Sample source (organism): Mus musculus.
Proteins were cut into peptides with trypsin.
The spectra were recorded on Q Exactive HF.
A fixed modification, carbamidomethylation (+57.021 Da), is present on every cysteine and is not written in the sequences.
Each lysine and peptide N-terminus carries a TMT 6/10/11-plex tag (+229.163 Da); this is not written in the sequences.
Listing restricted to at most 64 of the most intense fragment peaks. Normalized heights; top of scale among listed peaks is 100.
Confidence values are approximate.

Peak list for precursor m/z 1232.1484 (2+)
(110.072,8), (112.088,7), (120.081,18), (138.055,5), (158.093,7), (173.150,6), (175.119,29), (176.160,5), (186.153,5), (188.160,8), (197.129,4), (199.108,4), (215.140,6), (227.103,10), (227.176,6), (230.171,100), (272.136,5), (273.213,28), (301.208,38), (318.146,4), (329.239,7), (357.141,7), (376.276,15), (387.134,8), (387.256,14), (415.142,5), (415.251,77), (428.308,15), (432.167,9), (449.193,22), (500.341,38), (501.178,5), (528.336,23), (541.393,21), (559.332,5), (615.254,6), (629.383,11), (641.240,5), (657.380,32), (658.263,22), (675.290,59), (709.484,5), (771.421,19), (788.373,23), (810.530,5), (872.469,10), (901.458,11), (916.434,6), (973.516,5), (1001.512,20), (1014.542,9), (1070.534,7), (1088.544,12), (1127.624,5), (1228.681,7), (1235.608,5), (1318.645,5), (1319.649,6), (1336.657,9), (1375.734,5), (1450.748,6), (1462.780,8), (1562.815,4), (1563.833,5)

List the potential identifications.
1. ANIENTESFTLLIIPECNR [99%]

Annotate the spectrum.
m/z 112.09: imm R-NH3
m/z 120.08: imm F
m/z 158.09: y(1)-NH3
m/z 175.12: y(1)
m/z 197.13: internal TL-H2O
m/z 199.11: internal PE-CO
m/z 215.14: internal TL
m/z 227.10: internal PE
m/z 227.18: internal LL
m/z 230.17: whole tag
m/z 272.14: y(2)-NH3
m/z 273.21: a(1)
m/z 301.21: b(1)
m/z 387.13: internal PEC
m/z 387.26: a(2)
m/z 415.25: b(2)
m/z 432.17: y(3)-NH3
m/z 449.19: y(3)
m/z 500.34: a(3)
m/z 501.18: internal PECN
m/z 528.34: b(3)
m/z 629.38: a(4)
m/z 657.38: b(4)
m/z 658.26: y(5)-NH3
m/z 675.29: y(5)
m/z 771.42: b(5)
m/z 788.37: y(6)
m/z 872.47: b(6)
m/z 901.46: y(7)
m/z 973.52: a(7)
m/z 1001.51: b(7)
m/z 1014.54: y(8)
m/z 1070.53: b(8)-H2O
m/z 1088.54: b(8)
m/z 1127.62: y(9)
m/z 1228.68: y(10)
m/z 1235.61: b(9)
m/z 1318.65: b(10)-H2O
m/z 1319.65: b(10)-H2O M+1
m/z 1336.66: b(10)
m/z 1375.73: y(11)
m/z 1462.78: y(12)

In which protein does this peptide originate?
Titin (Ttn, A2ASS6), residues 22610 to 22628.

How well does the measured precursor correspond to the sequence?
Error +5.9 ppm vs. calculated m/z 1232.1412.